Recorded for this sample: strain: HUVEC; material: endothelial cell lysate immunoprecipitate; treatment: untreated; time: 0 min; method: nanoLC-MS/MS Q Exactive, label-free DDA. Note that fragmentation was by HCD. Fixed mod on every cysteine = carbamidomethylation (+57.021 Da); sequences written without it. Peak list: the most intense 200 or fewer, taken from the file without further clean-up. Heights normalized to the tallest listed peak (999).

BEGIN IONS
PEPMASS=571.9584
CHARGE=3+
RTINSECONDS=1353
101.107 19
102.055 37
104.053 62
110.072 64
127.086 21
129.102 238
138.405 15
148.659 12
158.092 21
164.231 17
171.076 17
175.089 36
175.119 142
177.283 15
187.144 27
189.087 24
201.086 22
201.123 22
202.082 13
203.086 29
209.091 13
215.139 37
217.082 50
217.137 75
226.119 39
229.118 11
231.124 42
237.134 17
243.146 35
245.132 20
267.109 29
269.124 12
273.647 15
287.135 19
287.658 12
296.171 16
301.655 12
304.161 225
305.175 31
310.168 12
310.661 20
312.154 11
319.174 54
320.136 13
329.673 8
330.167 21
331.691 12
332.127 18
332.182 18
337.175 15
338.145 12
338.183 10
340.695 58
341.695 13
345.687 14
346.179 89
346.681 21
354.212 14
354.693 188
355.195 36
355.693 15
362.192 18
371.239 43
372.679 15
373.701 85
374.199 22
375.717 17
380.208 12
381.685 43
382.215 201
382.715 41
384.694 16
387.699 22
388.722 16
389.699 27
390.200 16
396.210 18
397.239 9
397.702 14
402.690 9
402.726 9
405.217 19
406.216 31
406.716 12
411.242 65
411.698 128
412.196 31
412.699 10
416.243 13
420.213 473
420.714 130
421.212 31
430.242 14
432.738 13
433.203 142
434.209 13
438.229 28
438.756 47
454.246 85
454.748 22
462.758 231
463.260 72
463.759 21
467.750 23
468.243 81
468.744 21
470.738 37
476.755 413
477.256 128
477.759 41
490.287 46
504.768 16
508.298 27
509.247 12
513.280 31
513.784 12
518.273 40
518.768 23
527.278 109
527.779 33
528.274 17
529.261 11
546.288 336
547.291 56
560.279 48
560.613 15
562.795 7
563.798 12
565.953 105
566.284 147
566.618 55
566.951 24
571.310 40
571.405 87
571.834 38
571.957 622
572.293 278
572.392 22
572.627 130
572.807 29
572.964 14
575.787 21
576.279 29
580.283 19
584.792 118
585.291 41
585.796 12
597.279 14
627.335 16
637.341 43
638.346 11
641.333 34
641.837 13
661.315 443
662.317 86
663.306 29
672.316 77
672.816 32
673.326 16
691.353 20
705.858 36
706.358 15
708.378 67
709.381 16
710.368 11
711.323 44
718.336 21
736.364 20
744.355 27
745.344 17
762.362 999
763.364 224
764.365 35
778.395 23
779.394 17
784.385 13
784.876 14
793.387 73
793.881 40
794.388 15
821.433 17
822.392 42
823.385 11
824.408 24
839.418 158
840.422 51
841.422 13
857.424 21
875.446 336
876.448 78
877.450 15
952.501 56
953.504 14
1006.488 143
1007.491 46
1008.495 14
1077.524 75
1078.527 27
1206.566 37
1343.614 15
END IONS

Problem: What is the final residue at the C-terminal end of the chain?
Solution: Arginine, symbol R.

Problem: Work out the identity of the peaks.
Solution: 762.362 -> y6; 571.957 -> precursor 3+; 420.213 -> b7 2+; 661.315 -> y5; 476.755 -> b8 2+; 875.446 -> y7; 546.288 -> y4; 572.293 -> precursor 3+ M+1; 304.161 -> y2; 763.364 -> y6 M+1; 354.693 -> b6 2+; 839.418 -> b7; 566.284 -> precursor-NH3 3+; 1006.488 -> y8; 175.119 -> y1; 433.203 -> y3; 572.627 -> precursor 3+ M+2; 420.714 -> b7 2+ M+1; 411.698 -> b7-NH3 2+; 477.256 -> b8 2+ M+1; 584.792 -> b10 2+; 527.278 -> b9 2+; 565.953 -> precursor-H2O 3+; 346.179 -> b6-NH3 2+; 662.317 -> y5 M+1; 468.243 -> b8-NH3 2+; 876.448 -> y7 M+1; 672.316 -> y11 2+; 217.137 -> internal-MI-CO; 1077.524 -> y9; 793.387 -> y13 2+; 708.378 -> b6; 110.072 -> imm. H; 104.053 -> imm. M; 952.501 -> b8; 547.291 -> y4 M+1; 566.618 -> precursor-NH3 3+ M+1; 319.174 -> b5 2+; 840.422 -> b7 M+1; 217.082 -> internal-TD; 1007.491 -> y8 M+1; 490.287 -> b4-H2O; 371.239 -> b3; 381.685 -> y6 2+; 637.341 -> b5; 822.392 -> b7-NH3; 477.759 -> b8 2+ M+2; 585.291 -> b10 2+ M+1; 793.881 -> y13 2+ M+1; 518.273 -> b9-H2O 2+; 226.119 -> b2-NH3; 215.139 -> internal-IT; 1206.566 -> y10; 102.055 -> imm. E; 705.858 -> b12 2+; 355.195 -> b6 2+ M+1; 175.089 -> internal-AM-CO; 243.146 -> b2; 764.365 -> y6 M+2; 641.333 -> b11 2+; 527.779 -> b9 2+ M+1; 672.816 -> y11 2+ M+1; 421.212 -> b7 2+ M+2; 412.196 -> b7-NH3 2+ M+1; 663.306 -> y11-H2O 2+; 267.109 -> internal-HE; 576.279 -> b10-NH3 2+; 203.086 -> internal-AM; 438.229 -> y7 2+; 744.355 -> y6-H2O; 187.144 -> internal-IT-CO; 508.298 -> b4; 1078.527 -> y9 M+1; 566.951 -> precursor-NH3 3+ M+2; 189.087 -> internal-TD-CO; 518.768 -> b9-NH3 2+; 467.750 -> b8-H2O 2+; 201.123 -> internal-DL-CO; 201.086 -> internal-EA; 158.092 -> y1-NH3; 330.167 -> internal-ITD; 575.787 -> b10-H2O 2+; 346.681 -> b6-NH3 2+ M+1; 468.744 -> b8-NH3 2+ M+1; 245.132 -> internal-MI; 736.364 -> y12 2+; 691.353 -> b6-NH3; 310.661 -> b5-NH3 2+; 287.135 -> y2-NH3; 101.107 -> a1; 332.127 -> internal-EAM; 528.274 -> y4-H2O; 709.381 -> b6 M+1; 794.388 -> y13 2+ M+2; 1343.614 -> y11; 355.693 -> b6 2+ M+2; 877.450 -> y7 M+2; 706.358 -> b12 2+ M+1; 273.647 -> y4 2+; 372.679 -> y6-H2O 2+; 345.687 -> b6-H2O 2+; 1008.495 -> y8 M+2; 354.212 -> b3-NH3; 572.964 -> precursor 3+ M+3; 953.504 -> b8 M+1; 784.876 -> y13-NH3 2+; 841.422 -> b7 M+2; 434.209 -> y3 M+1; 641.837 -> b11 2+ M+1; 784.385 -> y13-H2O 2+; 320.136 -> internal-HEA-H2O; 338.145 -> internal-HEA; 310.168 -> b5-H2O 2+; 585.796 -> b10 2+ M+2; 509.247 -> internal-NKHE; 529.261 -> y4-NH3; 312.154 -> internal-ITD-H2O; 229.118 -> internal-DL; 638.346 -> b5 M+1; 412.699 -> b7-NH3 2+ M+2

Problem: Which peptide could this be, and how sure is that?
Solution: KNKHEAMITDLEER [0.99]

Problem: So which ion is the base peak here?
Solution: m/z: 762.362 | Ion: y6 | Description: the last 6 residues (TDLEER), charge 1+

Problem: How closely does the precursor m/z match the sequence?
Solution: The theoretical value, m/z 571.9578, yields a relative error of +1.1 ppm.